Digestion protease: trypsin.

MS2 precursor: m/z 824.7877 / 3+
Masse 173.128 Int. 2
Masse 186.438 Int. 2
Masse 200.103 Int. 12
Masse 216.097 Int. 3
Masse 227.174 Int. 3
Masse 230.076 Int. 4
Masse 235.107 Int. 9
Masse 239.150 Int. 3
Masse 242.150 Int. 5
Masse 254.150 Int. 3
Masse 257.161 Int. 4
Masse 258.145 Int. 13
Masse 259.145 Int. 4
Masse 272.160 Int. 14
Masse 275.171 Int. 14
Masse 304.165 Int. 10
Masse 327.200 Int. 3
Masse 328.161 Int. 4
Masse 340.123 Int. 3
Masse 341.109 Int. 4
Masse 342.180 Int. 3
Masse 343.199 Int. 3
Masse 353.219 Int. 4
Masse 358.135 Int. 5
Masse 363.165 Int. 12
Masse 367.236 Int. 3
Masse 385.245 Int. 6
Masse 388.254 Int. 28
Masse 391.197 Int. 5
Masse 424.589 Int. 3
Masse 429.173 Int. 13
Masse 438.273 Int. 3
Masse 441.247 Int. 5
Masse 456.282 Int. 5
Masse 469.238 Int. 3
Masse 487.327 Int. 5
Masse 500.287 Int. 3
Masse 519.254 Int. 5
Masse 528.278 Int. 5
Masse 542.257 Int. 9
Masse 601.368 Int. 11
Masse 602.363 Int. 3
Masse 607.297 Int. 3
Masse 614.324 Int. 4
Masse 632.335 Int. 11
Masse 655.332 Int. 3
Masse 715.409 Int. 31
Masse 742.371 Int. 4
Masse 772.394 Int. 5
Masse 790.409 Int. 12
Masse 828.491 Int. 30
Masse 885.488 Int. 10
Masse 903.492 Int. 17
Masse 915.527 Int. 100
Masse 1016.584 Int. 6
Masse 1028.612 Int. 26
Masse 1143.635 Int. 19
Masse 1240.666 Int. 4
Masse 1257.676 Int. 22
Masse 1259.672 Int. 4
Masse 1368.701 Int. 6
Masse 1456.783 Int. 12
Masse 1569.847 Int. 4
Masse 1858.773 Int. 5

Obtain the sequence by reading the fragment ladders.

Neutral mass 2471.341 Da (precursor m/z 824.7877, 3+).

y ladder from the C-terminus, baseline water + proton = 19.018:
y2 275.171: +256.153 = a gap that may be K + Q (this step gives no order)
y3 388.254: +113.083 = L/I
y4 487.327: +99.073 = V
y5 601.368: +114.041 = N
y6 715.409: +114.041 = N
y7 828.491: +113.082 = L/I
y8 915.527: +87.036 = S
y9 1028.612: +113.085 = L/I
y10 1143.635: +115.023 = D
y11 1257.676: +114.041 = N
y13 1456.783: +199.107 = a gap that may be A + Q (this step gives no order)
y14 1569.847: +113.064 = L/I
Taking the last y ion from MH+ leaves 902.50 = a gap of unknown composition

b ions: N-terminus first, starting mass one proton (1.007):
b? 304.165: +303.158 = a gap that may be F + R (this step gives no order)
b? 391.197: +87.032 = S
b? 519.254: +128.057 = Q
b? 632.335: +113.081 = L/I
b? 790.409: +158.074 = a gap that may be A + S, or G + T (this step gives no order)
b? 903.492: +113.083 = L/I
b? 1016.584: +113.092 = L/I

These singly charged ions give only part of the sequence: <303.158>SQL<158.074>LL<199.107>NDLSLNNVL<256.153>. Mass does not tell L from I, so L stands for either.

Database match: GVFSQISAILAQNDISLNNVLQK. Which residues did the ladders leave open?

303.158 Da is GVF, whose residues add up to 303.158.
158.074 Da is SA, whose residues add up to 158.069.
199.107 Da is AQ, whose residues add up to 199.096.
256.153 Da is QK, whose residues add up to 256.154.
Whole peptide: calculated 2471.338 Da, measured 2471.341.

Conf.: 0.99
Annotation:
200.103: AQ internal
216.097: SQ internal
227.174: IL internal
230.076: ND internal
235.107: FS internal
242.150: QI internal
254.150: ISA-18 internal
257.161: y2-18
258.145: y2-17
272.160: ISA internal
275.171: y2
304.165: b3
327.200: NVL internal
328.161: NNV internal
358.135: QND internal
363.165: FSQ internal
385.245: ISAI internal
388.254: y3
391.197: b4
429.173: AQND internal
441.247: LNNV internal
487.327: y4
519.254: b5
601.368: y5
614.324: b6-18
632.335: b6
715.409: y6
772.394: b8-18
790.409: b8
828.491: y7
885.488: b9-18
903.492: b9
915.527: y8
1016.584: b10
1028.612: y9
1143.635: y10
1257.676: y11
1368.701: y12-17
1456.783: y13
1569.847: y14